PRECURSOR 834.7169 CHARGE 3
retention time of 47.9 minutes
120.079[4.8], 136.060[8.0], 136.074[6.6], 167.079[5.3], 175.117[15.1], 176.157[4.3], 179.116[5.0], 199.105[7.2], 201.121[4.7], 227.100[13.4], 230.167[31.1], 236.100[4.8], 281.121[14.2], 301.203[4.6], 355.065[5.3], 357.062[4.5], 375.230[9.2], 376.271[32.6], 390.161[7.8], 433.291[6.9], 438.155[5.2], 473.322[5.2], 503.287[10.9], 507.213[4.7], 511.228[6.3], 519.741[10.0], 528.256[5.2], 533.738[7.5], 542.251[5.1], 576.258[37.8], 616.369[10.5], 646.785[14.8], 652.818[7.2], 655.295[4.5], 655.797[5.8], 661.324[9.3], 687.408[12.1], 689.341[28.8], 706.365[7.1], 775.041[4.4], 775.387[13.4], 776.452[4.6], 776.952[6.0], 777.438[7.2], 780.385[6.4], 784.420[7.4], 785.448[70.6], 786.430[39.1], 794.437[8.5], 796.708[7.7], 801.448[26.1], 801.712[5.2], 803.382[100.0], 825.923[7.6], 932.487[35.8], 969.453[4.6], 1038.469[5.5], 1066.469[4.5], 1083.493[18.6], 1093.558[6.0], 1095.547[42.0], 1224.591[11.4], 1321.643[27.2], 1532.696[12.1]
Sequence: [+229.1629]-AC[+57.0215]DLNPS[+79.9663]NPEYMNALQSLR (confidence 99%)
Modifications: a TMT 6/10/11-plex tag on the N-terminus, carbamidomethylation on C2 and phosphorylation on S7; Elemental formula: C99[13C]4H166N28[15N]O37PS2; Precursor mass error: +0.2 ppm; Bonds covered: 14 of 18; Taxon: Clostridium acetobutylicum; Measured neutral mass: 2501.129 Da
Interpreted peaks:
mz,ion
136.074,Imm-Y
175.117,y1+
179.116,y3-H2O++
199.105,internal-PE-CO
201.121,internal-SL
227.100,internal-PE
230.167,tag ion
301.203,b1+
375.230,y3+
390.161,internal-PEY
503.287,y4+
576.258,b3+
616.369,y5+
661.324,y11++
687.408,y6+
689.341,b4+
775.387,a5+
784.420,y7-NH3+
801.448,y7+
803.382,b5+
932.487,y8+
969.453,b7-H3PO4+
1083.493,b8-H3PO4+
1095.547,y9+
1224.591,y10+
1321.643,y11+

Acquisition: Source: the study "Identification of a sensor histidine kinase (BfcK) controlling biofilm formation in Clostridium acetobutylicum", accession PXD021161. The sample under study is from Clostridium acetobutylicum. Sample details: medium: P2 fermentation medium. enzyme=trypsin. The mass spectrometer used was Q Exactive, with HCD as the fragmentation method.